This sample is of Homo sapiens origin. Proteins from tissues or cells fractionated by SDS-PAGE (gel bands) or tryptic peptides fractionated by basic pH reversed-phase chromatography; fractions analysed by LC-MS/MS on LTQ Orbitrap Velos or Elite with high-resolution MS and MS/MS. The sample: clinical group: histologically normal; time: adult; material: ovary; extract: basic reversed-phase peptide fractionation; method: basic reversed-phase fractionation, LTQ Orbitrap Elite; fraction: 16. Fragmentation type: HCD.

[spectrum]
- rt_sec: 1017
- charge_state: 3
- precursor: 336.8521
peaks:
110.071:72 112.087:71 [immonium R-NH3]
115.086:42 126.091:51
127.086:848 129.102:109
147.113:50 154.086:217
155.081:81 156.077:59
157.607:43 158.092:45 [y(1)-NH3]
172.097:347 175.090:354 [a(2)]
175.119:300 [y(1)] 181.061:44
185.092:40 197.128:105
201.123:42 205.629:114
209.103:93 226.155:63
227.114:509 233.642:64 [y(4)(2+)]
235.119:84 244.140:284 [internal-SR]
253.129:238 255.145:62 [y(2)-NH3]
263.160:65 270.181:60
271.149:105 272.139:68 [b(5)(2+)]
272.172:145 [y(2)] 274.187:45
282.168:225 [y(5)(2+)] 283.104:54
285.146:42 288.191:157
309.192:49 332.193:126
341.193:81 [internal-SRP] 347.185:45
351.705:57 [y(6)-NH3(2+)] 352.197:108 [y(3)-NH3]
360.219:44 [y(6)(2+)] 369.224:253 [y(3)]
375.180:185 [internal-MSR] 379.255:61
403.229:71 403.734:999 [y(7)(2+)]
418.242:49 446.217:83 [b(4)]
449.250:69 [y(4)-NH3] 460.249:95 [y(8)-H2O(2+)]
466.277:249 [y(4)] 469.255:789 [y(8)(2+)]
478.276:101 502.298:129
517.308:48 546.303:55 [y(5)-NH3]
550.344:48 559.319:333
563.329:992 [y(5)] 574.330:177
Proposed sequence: AMSRPPPPR, secure, 99%
Modifications: none
Calculated monoisotopic mass: 1007.5335 Da
Error: +1.0 ppm
Share of listed intensity explained: 53%
Backbone bonds with an ion: 8 of 8
Source protein: Aflatoxin B1 aldehyde reductase member 2 (AKR7A2, O43488)
Neutral mass: 1007.534 Da
Residues whose order the peaks leave open: none